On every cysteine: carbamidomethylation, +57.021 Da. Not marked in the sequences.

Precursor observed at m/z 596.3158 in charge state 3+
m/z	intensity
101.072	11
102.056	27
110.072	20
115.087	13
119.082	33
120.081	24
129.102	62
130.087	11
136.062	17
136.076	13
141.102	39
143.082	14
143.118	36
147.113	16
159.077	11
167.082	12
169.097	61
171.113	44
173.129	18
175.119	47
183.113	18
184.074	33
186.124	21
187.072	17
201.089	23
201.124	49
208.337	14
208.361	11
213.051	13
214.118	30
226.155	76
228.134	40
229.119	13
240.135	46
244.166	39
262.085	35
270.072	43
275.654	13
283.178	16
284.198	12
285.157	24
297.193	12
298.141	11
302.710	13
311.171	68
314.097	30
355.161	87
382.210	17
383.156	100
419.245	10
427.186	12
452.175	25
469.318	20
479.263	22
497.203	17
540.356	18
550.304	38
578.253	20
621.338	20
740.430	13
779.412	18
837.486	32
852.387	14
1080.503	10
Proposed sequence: PAAAPAAAAEEPAEAPKPK
Assignment confidence: firm
Modifications: none
Formula: C79H127N21O26
Monoisotopic mass: 1785.9261 Da
Precursor mass error: -0.3 ppm
Share of listed intensity explained: 42%
Backbone bonds with an ion: 12 of 18
From protein: Elongation factor 1-gamma (NCU03826, Q7S7R7)
Species: Neurospora crassa
Residues the ladder does not order: P1-A2, P5-A6, A9-E11, A13-E14, P16-K17
Fragment matches: 102.056 is E immonium, 129.102 is y1-H2O+, 130.087 is y1-NH3+, 141.102 is a2+, 147.113 is y1+, 169.097 is b2+, 214.118 is internal AAA, 226.155 is y2-H2O+, 240.135 is b3+, 244.166 is y2+, 283.178 is a4+, 285.157 is internal AAAA, 297.193 is internal APK, 298.141 is internal EPA, 311.171 is b4+, 382.210 is internal PAAAA, 419.245 is y8++, 427.186 is internal AEEP, 469.318 is y4+, 479.263 is b6+, 540.356 is y5+, 550.304 is b7+, 621.338 is b8+, 740.430 is y7+, 837.486 is y8+

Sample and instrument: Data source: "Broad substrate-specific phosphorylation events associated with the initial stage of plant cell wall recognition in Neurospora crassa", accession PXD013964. The sample is from Neurospora crassa. Digested with trypsin. MS instrument: Q Exactive.